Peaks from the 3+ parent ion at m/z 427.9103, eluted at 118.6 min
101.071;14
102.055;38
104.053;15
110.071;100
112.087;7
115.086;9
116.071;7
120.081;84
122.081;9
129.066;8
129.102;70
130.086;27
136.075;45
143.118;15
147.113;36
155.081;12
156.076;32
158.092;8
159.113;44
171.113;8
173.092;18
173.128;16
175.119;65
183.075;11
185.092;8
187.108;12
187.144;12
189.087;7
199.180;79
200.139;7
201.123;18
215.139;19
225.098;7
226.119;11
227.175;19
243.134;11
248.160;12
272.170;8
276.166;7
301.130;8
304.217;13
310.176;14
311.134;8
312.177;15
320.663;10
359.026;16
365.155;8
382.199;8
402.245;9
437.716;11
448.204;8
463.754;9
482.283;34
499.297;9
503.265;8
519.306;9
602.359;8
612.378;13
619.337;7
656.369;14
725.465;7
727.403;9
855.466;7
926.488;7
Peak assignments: y1 +K = 147.11; y2 +T = 248.16; y5 +SLA = 519.31; y6 +H = 656.37; y7 +A = 727.40; y9 +GA = 855.47; y10 +A = 926.49; y10++ = 463.75; b2 +LL = 227.18; y1-H2O = 129.10; y1-NH3 = 130.09; y2-NH3++ = 116.07; a2 = 199.18; Imm-E = 102.06; Imm-H = 110.07
Likeliest peptide: LLEAGAAHSLATK
Confidence in the match: firm
PTMs: none; Molecular formula: C56H96N16O18; Cleavages seen: 8 of 12; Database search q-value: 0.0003; Precursor neutral mass: 1280.709 Da; Cleavage: one end was not made by the enzyme; Stretches of unproven order: G5-A6, S9-A11

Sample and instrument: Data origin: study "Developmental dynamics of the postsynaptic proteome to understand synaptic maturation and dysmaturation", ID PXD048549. Species in the dataset: Callithrix jacchus and Mus musculus. Sample conditions: health: normal; time: adult; extract: postsynaptic density fraction. Cleavage enzyme: trypsin. Instrument: Q Exactive HF-X; fragmentation: HCD.